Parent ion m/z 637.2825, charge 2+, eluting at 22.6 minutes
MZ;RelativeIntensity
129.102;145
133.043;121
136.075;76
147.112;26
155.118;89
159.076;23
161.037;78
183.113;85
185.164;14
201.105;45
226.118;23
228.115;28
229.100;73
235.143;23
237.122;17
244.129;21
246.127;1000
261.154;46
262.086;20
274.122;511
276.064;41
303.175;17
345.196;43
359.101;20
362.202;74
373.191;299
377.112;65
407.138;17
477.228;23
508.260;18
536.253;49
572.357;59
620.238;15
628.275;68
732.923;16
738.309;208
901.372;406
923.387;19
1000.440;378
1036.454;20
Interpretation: C[+57.0215]LVYTC[+57.0215]DTNK
Confidence in the match: 0.99
Mods: carbamidomethylation on C1 and carbamidomethylation on C6
Elemental formula: C52H84N14O19S2
Calculated mass: 1272.5479 Da
Intensity explained: 85%
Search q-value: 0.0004
Source protein: Protein psiI (psiI, Q54I92)
Measured neutral mass: 1272.550 Da
Order not shown by the fragments: C1-L2, T5-C6
Labelled peaks: 129.102 -> y1-H2O, 133.043 -> a1, 136.075 -> immonium Y, 147.112 -> y1, 244.129 -> y2-NH3, 246.127 -> a2, 261.154 -> y2, 262.086 -> internal TC[+57.0215], 274.122 -> b2, 276.064 -> internal C[+57.0215]D, 345.196 -> a3, 359.101 -> internal TC[+57.0215]D-H2O, 362.202 -> y3, 373.191 -> b3, 377.112 -> internal TC[+57.0215]D, 477.228 -> y4, 508.260 -> a4, 536.253 -> b4, 620.238 -> y5-NH3, 628.275 -> p-H2O 2+, 738.309 -> y6, 901.372 -> y7, 1000.440 -> y8

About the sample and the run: The biological material was derived from Dictyostelium discoideum. Sample details: strain: AX3; genotype: wild type; treatment: immunoprecipitation with anti-O-Ser-fucose antibody; extract: anti-FOS immunoprecipitate. The enzyme used for digestion was trypsin. Note that the data were acquired on Q Exactive Plus with HCD fragmentation.